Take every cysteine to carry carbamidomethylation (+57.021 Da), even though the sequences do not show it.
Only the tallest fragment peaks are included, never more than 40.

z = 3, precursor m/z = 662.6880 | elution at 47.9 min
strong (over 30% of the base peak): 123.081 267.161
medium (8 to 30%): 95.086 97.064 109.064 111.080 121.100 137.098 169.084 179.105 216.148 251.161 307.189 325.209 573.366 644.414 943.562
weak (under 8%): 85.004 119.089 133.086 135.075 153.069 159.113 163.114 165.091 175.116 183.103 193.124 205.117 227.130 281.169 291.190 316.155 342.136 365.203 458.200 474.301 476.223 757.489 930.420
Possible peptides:
#1 NM(+15.99)TIPEDILGEIAVSIVR	90%
Modified residues: oxidation on M2
Monoisotopic mass: 1985.0503 Da
Error: -4.1 ppm
Intensity explained: 14%
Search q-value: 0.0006
Peak assignments: y6 = 644.41, y9 = 943.56, y5 = 573.37, y4 = 474.30, b4 = 476.22, b4-H2O = 458.20, y1 = 175.12, y7 = 757.49, b8 = 930.42

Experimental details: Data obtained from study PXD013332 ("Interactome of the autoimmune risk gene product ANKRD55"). Taxonomy: Homo sapiens. Sample details: strain: HEK293; material: cells; genotype: overexpression of FLAG-ANKRD55 isoform 001; extract: total protein extract, FLAG immunoprecipitate; method: nanoLC-MS/MS, LTQ Orbitrap XL, DDA CID. Proteolysis was carried out with trypsin. Fragmentation technique: CID.